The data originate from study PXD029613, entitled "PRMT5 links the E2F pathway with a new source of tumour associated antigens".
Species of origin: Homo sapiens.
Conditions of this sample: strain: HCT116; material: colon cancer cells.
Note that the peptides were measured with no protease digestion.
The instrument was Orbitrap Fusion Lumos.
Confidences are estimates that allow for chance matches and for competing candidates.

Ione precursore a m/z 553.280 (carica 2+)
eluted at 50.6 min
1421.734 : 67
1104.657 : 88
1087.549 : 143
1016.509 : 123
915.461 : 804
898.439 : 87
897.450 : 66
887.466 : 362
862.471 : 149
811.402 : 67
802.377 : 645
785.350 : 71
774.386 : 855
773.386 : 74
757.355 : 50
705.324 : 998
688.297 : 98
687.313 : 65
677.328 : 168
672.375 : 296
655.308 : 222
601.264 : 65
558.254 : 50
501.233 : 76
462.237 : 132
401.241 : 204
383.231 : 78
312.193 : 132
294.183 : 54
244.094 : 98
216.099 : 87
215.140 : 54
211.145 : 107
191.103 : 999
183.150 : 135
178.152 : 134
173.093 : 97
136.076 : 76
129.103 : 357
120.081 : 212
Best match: NEKEGFPITA (prob. 99%)
PTMs: none; Theoretical neutral mass: 1104.5451 Da; Bond coverage: 7 of 9; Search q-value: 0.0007; Order not shown by the fragments: N1-E2, K3-E4
Explained peaks: imm. F (120.08) | y2-H2O (173.09) | int PI-CO (183.15) | y2 (191.10) | int PI (211.15) | int IT (215.14) | a2 (216.10) | b2 (244.09) | int PIT-H2O (294.18) | int PIT (312.19) | y4-H2O (383.23) | y4 (401.24) | int KEGF (462.24) | b4 (501.23) | b5 (558.25) | a6 (677.33) | b6-H2O (687.31) | b6-NH3 (688.30) | b6 (705.32) | a7 (774.39) | b7-NH3 (785.35) | b7 (802.38) | y8 (862.47) | a8 (887.47) | b8-H2O (897.45) | b8-NH3 (898.44) | b8 (915.46) | b9 (1016.51)